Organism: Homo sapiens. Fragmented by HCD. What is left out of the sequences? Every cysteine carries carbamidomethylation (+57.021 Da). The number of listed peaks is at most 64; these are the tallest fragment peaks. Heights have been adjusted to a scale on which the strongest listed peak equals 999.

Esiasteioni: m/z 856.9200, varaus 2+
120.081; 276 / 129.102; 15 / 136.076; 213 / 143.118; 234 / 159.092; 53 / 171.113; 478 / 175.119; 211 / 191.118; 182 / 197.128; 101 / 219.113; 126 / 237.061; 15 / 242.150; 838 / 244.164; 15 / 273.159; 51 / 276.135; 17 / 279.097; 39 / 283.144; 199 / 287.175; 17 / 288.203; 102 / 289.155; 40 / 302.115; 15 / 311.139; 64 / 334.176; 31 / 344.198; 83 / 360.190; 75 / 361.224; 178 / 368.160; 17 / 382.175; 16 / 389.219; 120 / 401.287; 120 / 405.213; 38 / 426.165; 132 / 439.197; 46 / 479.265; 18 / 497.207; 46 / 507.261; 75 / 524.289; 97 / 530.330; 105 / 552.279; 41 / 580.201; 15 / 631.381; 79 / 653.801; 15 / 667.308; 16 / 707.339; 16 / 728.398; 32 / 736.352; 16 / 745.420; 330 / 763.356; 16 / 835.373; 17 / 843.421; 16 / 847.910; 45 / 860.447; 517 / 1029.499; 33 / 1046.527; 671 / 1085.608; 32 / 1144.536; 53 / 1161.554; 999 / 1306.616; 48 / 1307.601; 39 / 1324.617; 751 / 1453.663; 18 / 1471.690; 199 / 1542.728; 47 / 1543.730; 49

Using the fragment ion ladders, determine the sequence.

The neutral mass calculated from the precursor m/z 856.9200 and charge 2+ is 1711.825 Da.

y-ion ladder, read starting at the C-terminus, from H2O plus a proton (19.018):
y1 175.119: +156.101 = R
y2 288.203: +113.084 = L/I
y3 401.287: +113.084 = L/I
y4 530.330: +129.043 = E
y5 631.381: +101.051 = T
y6 745.420: +114.039 = N
y7 860.447: +115.027 = D
y8 1046.527: +186.080 = W
y9 1161.554: +115.027 = D
y10 1324.617: +163.063 = Y
y11 1471.690: +147.073 = F
y12 1542.728: +71.038 = A
Whole peptide (MH+) minus the last y ion: 170.10 = a gap, perhaps A + V, or G + L/I

Starting from a proton (1.007), the b series reads from the N-terminus:
b2 171.113: +170.106 = a gap, perhaps A + V, or G + L/I
b3 242.150: +71.037 = A
b4 389.219: +147.069 = F
b5 552.279: +163.060 = Y
b6 667.308: +115.029 = D

The steps fix <gap 170.106>AFYDWDNTELLR, where a mass stands for residues that they leave open. L is written for L/I.

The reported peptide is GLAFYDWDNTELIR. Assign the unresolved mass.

170.106 = GL (calculated 170.106)
Peptide mass: 1711.821 Da (calculated).

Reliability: almost certain, 99%
Fragment matches: 175.119: y1, 288.203: y2, 401.287: y3, 530.330: y4, 631.381: y5, 745.420: y6, 860.447: y7, 1046.527: y8, 1161.554: y9, 1324.617: y10, 1471.690: y11, 736.352: y11++, 1542.728: y12, 171.113: b2, 242.150: b3, 389.219: b4, 552.279: b5, 667.308: b6, 728.398: y6-NH3, 843.421: y7-NH3, 1029.499: y8-NH3, 1144.536: y9-NH3, 1306.616: y10-H2O, 1307.601: y10-NH3, 653.801: y10-H2O++, 1453.663: y11-H2O, 763.356: y12-NH3++, 835.373: b7-H2O, 143.118: a2, 361.224: a4, 524.289: a5, 847.910: parent-H2O++, 191.118: AF-CO internal, 219.113: AF internal, 279.097: YD internal, 283.144: FY-CO internal, 302.115: DW internal, 311.139: FY internal, 382.175: AFY internal, 426.165: FYD internal, 497.207: AFYD internal, 580.201: YDWD internal, 120.081: immonium F, 136.076: immonium Y, 159.092: immonium W, 1543.730: y12 iso1